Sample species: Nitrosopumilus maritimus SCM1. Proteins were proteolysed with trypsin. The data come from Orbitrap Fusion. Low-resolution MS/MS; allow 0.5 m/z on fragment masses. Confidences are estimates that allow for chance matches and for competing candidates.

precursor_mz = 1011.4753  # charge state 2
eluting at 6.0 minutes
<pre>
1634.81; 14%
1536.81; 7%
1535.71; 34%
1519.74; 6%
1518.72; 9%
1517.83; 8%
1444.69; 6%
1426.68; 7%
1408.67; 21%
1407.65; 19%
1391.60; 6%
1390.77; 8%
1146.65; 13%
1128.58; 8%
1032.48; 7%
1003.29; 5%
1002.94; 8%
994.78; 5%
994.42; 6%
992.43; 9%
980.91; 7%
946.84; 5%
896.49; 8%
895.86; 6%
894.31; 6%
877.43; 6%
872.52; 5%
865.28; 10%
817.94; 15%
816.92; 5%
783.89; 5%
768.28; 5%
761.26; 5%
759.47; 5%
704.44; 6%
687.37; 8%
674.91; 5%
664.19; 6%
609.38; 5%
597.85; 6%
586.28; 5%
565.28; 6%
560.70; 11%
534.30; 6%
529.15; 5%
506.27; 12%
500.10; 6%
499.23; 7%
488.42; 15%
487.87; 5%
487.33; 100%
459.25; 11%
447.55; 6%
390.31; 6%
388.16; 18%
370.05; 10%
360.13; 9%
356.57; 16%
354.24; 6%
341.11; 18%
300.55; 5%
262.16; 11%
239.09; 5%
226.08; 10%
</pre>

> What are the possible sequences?
GSSGVVQC(+57.02)TNC(+57.02)GQTVPKDK (prob. 99%)

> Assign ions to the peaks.
487.33 = y4 or b6; 1535.71 = y13; 1408.67 = a14; 1407.65 = y12; 388.16 = b5; 817.94 = y14++; 1634.81 = y14; 1146.65 = y10; 459.25 = a6; 262.16 = y2; 360.13 = a5; 1518.72 = y13-NH3 or b15-NH3; 1128.58 = y10-H2O; 687.37 = y6; 1032.48 = y9; 1536.81 = y13 isotope; 704.44 = y12++; 390.31 = y3; 872.52 = y8; 586.28 = y5

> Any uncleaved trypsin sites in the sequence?
1 left uncut: after K17.

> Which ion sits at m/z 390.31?
Identity of m/z 390.31: y3 - the last 3 residues (KDK), charge 1+.

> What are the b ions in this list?
b5.

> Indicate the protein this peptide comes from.
Ribosomal protein S26E (Nmar_0923, A9A2A8), residues 16 to 34.